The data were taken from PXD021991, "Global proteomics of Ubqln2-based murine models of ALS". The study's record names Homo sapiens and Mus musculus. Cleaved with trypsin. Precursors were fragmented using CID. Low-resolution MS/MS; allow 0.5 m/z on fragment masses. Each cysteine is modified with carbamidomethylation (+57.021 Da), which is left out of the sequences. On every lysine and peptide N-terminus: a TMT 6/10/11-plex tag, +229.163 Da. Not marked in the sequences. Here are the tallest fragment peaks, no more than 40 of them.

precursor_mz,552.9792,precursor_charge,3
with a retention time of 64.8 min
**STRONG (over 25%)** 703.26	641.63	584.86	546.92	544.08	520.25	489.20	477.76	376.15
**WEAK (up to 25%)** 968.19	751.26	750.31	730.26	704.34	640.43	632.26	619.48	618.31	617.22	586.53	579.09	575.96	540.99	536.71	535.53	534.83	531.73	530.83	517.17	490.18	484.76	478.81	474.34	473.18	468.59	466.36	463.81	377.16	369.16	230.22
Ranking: {"AEGSEPPAAELK": 0.90}
Mods: only the fixed ones; Monoisotopic mass: 1655.9136 Da; Precursor mass error: +1.3 ppm; Share of listed intensity explained: 76%; Backbone bonds with an ion: 5 of 11; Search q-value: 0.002; Protein match: Transmembrane protein 237 (Tmem237, Q3V0J1); Residues: 85-96; Species: Mus musculus
Peak labels: 376.15: y1; 489.20: y2; 618.31: y3; 477.76: y7²⁺; 703.26: b5; 484.76: b8²⁺; 520.25: b9²⁺; 584.86: b10²⁺; 641.63: b11²⁺; 575.96: b10-H2O²⁺; 632.26: b11-H2O²⁺; 546.92: precursor-H2O³⁺; 377.16: y1 iso1; 490.18: y2 iso1; 619.48: y3 iso1; 704.34: b5 iso1